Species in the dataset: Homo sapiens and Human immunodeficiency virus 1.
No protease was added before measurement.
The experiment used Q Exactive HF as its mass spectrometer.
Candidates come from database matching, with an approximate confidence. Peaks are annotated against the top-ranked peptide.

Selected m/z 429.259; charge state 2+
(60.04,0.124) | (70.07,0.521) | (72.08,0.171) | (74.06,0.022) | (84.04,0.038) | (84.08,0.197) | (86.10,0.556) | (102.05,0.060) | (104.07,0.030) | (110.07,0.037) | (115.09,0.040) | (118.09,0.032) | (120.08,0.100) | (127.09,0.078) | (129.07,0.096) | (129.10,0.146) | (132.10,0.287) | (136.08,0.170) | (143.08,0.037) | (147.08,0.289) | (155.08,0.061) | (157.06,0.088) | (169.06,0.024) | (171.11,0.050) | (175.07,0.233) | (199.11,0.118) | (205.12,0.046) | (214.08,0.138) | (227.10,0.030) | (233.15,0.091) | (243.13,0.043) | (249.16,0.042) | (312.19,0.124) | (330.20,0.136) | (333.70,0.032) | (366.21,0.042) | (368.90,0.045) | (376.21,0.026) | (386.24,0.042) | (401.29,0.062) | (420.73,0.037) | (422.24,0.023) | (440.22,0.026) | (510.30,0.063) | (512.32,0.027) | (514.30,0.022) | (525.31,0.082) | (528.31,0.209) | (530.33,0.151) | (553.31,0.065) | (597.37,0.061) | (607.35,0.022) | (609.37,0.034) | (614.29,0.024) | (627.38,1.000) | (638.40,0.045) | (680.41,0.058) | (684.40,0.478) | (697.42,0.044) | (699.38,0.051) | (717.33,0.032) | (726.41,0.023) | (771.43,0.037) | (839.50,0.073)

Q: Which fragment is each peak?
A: y(1) +I at 132.10, y(2) +T at 233.15, y(3) +P at 330.20, b(2) +AA at 143.08, b(6) at 528.31, b(8) +PT at 726.41, y(3)-18 at 312.19, y(7)-18 at 697.42, b(6)-18 at 510.30, b(7)-18 at 607.35, a(2) at 115.09, int(KASV) at 386.24, imm. S at 60.04, imm. P at 70.07, imm. V at 72.08, imm. T at 74.06, imm. K-17 at 84.08, imm. L/I at 86.10

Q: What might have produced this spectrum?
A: AAKASVPTI
ID confidence: 95%
Next best: -

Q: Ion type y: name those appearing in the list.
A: y1, y2 and y3.

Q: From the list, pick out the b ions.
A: b2, b6 and b8.

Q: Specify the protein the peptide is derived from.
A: Talin-1 (TLN1, Q9Y490, Homo sapiens), residues 1003 to 1011.

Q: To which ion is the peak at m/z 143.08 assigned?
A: Ion b(2) is the peak at m/z 143.08: the first 2 residues (AA), charge 1+.